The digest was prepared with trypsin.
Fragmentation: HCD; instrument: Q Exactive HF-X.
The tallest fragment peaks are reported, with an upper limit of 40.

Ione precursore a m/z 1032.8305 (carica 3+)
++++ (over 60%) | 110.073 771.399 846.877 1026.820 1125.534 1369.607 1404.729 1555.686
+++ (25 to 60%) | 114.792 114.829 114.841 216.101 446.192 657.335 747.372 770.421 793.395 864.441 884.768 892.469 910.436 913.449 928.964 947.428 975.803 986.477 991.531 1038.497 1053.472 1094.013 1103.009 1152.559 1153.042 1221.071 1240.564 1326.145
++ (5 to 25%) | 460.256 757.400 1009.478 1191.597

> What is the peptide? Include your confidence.
ATADSPIHVVAENVHWEDSGAYTGETSPR
Reliability: 99%

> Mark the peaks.
110.073  immonium H
216.101  int. SGA
446.192  b5
460.256  y4
747.372  y7
771.399  b15^2+
793.395  b8
846.877  y15^2+
864.441  b16^2+
892.469  b9
910.436  y8
928.964  b17^2+
986.477  b18^2+
991.531  b10
1026.820  precursor-H2O^3+
1038.497  y10
1053.472  y19^2+
1094.013  b21^2+
1103.009  y20^2+
1125.534  y11
1221.071  y22^2+
1240.564  y12
1326.145  y24^2+
1369.607  y13
1404.729  b14
1555.686  y14

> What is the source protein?
Triosephosphate isomerase (tpiA, A0A9Q3SX70, Leuconostoc gasicomitatum), residues 60 to 88.

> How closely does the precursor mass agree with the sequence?
The calculated value is m/z 1032.8146, and the resulting error is +15.4 ppm.

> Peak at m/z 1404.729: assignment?
That peak, m/z 1404.729, is b14: the first 14 residues (ATADSPIHVVAENV), charge 1+.

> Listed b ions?
b5, b8, b9, b10, b14, b15, b16, b17, b18 and b21.